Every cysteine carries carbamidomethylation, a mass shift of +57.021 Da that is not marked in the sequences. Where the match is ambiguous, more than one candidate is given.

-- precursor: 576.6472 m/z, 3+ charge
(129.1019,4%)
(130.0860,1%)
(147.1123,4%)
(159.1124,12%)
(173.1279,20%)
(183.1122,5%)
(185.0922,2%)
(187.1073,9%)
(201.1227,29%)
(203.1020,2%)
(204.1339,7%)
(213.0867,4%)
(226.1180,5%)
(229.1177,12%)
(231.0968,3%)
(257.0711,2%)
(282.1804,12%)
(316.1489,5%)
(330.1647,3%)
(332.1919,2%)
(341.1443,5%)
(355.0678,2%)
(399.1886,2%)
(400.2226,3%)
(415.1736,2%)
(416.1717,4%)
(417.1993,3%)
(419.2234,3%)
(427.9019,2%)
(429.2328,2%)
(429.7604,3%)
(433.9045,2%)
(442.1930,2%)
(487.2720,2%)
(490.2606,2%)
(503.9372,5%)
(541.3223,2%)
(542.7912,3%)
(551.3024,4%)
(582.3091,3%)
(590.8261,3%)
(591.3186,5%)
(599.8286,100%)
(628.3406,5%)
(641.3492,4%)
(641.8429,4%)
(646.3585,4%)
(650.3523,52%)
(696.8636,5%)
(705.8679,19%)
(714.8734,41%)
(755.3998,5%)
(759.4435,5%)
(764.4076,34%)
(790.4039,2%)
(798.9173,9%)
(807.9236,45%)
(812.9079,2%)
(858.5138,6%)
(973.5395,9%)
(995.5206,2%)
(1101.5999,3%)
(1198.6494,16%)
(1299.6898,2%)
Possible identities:
1. ISVETPQDVLRASQGK [0.99]
Molecular formula: C73H126N22O26 | Mass error: -0.9 ppm | From protein: Cell surface A33 antigen (GPA33, Q99795) | Protein's organism: Homo sapiens | Observed mass: 1726.920 Da | Stretches of unproven order: none
Peaks accounted for: 147.1123 [y1+] | 204.1339 [y2+] | 332.1919 [y3+] | 419.2234 [y4+] | 490.2606 [y5+] | 646.3585 [y6+] | 759.4435 [y7+] | 858.5138 [y8+] | 429.7604 [y8++] | 973.5395 [y9+] | 487.2720 [y9++] | 1101.5999 [y10+] | 551.3024 [y10++] | 1198.6494 [y11+] | 599.8286 [y11++] | 1299.6898 [y12+] | 650.3523 [y12++] | 714.8734 [y13++] | 764.4076 [y14++] | 807.9236 [y15++] | 201.1227 [b2+] | 429.2328 [b4+] | 129.1019 [y1-H2O+] | 130.0860 [y1-NH3+] | 187.1073 [y2-NH3+] | 542.7912 [y10-NH3++] | 590.8261 [y11-H2O++] | 591.3186 [y11-NH3++] | 641.3492 [y12-H2O++] | 641.8429 [y12-NH3++] | 705.8679 [y13-H2O++] | 798.9173 [y15-H2O++] | 183.1122 [b2-H2O+] | 282.1804 [b3-H2O+] | 173.1279 [a2+] | 203.1020 [internal ET-CO] | 213.0867 [internal ET-H2O] | 226.1180 [internal PQ] | 229.1177 [internal VE] | 231.0968 [internal ET] | 316.1489 [internal SVE] | 330.1647 [internal VET] | 341.1443 [internal PQD] | 417.1993 [internal SVET] | 442.1930 [internal TPQD]

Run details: Species sampled: Homo sapiens. Sample details: material: colorectal tissue, microdissected cells (FFPE); clinical group: normal mucosa. The fragments were produced by HCD.